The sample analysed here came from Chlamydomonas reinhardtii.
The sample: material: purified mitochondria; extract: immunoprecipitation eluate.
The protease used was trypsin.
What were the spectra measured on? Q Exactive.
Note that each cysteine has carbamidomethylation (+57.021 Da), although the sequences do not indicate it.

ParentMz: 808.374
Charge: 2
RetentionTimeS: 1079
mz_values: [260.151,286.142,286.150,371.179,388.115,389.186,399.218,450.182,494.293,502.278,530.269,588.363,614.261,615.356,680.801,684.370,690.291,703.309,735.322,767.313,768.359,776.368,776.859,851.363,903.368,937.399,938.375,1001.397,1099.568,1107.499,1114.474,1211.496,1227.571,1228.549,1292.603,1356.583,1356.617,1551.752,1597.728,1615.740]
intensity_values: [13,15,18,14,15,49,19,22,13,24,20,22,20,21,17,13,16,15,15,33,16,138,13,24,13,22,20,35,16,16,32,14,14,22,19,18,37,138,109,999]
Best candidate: MKELLSM(ox)EEM(ox)NTK
Conf.: fairly high
Modifications: oxidation on M7 and oxidation on M10 | Chemical formula: C65H114N16O25S3 | Calculated mass: 1614.7303 Da | Share of listed intensity explained: 64% | Bonds covered: 7 of 12 | Source protein: Uncharacterized protein (CHLRE_02g077200v5, A0A2K3E093) | Location: 1-13 | Taxon: Chlamydomonas reinhardtii | Observed mass: 1614.733 Da
Interpreted peaks: 371.179 -> b3-H2O, 389.186 -> b3, 502.278 -> b4, 615.356 -> b5, 684.370 -> b6-H2O, 735.322 -> b12^2+, 767.313 -> y6, 937.399 -> y8-CH4SO, 1001.397 -> y8, 1107.499 -> b9, 1114.474 -> y9, 1227.571 -> y10, 1292.603 -> y11-CH4SO, 1356.617 -> y11, 1615.740 -> parent